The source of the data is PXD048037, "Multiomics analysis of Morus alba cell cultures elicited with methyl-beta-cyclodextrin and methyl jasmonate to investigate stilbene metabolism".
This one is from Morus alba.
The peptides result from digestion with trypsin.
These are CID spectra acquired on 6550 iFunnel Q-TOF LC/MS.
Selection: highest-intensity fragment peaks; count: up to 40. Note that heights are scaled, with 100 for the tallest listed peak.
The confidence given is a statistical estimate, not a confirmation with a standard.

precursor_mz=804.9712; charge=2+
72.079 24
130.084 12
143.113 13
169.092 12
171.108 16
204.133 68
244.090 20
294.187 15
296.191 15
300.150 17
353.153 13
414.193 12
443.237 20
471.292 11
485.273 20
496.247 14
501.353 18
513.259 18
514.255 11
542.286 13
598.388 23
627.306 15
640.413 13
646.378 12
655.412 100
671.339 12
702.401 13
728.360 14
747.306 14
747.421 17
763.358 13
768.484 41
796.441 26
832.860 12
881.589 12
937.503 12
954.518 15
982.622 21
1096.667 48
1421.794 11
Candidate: AVENVNTIIGPALIGK, 0.99
Formula: C72H125N19O22
Theoretical neutral mass: 1607.9247 Da
Precursor error: +2.0 ppm
Explained intensity: 68%
Source protein: phosphopyruvate hydratase (L484_003561, W9RDF9)
Position in protein: 66-81
Labelled peaks: 655.412 y7 | 204.133 y2 | 1096.667 y11 | 768.484 y8 | 796.441 precursor-NH3^2+ | 72.079 immonium V | 598.388 y6 | 982.622 y10 | 244.090 int(EN) | 513.259 b5 | 300.150 b3 | 171.108 b2 | 954.518 b9 | 627.306 b6 | 728.360 b7 | 496.247 b5-NH3 | 937.503 b9-NH3 | 130.084 y1-NH3 | 881.589 y9 | 646.378 y13-H2O^2+ | 414.193 b4 | 1421.794 y14-NH3